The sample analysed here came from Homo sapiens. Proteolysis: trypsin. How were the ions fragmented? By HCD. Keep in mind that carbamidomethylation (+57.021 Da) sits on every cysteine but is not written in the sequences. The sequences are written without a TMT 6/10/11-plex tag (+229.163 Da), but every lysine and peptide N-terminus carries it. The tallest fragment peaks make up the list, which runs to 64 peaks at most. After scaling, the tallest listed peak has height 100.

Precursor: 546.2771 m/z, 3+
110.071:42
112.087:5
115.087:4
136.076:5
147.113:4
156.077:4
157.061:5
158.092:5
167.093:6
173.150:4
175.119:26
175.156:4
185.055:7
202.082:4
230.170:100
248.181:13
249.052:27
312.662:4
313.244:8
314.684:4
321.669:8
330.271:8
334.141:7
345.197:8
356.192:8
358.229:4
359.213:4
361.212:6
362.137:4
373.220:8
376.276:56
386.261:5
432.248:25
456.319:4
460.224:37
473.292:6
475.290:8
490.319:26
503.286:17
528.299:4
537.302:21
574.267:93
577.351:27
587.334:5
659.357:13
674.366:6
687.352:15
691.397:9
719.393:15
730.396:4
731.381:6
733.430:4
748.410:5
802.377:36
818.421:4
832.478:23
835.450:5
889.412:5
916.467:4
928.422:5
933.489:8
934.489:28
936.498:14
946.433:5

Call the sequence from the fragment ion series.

The precursor ion at m/z 546.2771 carries charge 3+, so its neutral mass is 1635.809 Da.

y series, C-terminal end first, starting from the mass of water plus a proton (19.018):
y1 376.276: +357.258 = K(+229.16)
y2 490.319: +114.043 = N
y3 577.351: +87.032 = S
y4 691.397: +114.046 = N
y5 748.410: +57.013 = G
y6 835.450: +87.040 = S
From the last y ion to the intact peptide (MH+): 801.37 = a gap, not read here

The b series goes from the N-terminus, and its starting value is a proton (1.007):
b1 345.197: +344.190 = D with the terminal +229.16
b2 460.224: +115.027 = D
b3 574.267: +114.043 = N
b4 687.352: +113.085 = L/I
b5 802.377: +115.025 = D
b6 889.412: +87.035 = S
b7 946.433: +57.021 = G

We match the spectrum to DDNLDSGNSNK, calculated mass 1635.811 Da. Telling L from I takes more than these masses.

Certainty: confident, 99%
Assignments:
m/z 230.170: intact tag
m/z 345.197: b1
m/z 376.276: y1
m/z 460.224: b2
m/z 473.292: y2-NH3
m/z 490.319: y2
m/z 574.267: b3
m/z 577.351: y3
m/z 659.357: a4
m/z 674.366: y4-NH3
m/z 687.352: b4
m/z 691.397: y4
m/z 748.410: y5
m/z 802.377: b5
m/z 818.421: y6-NH3
m/z 835.450: y6
m/z 889.412: b6
m/z 928.422: b7-H2O
m/z 946.433: b7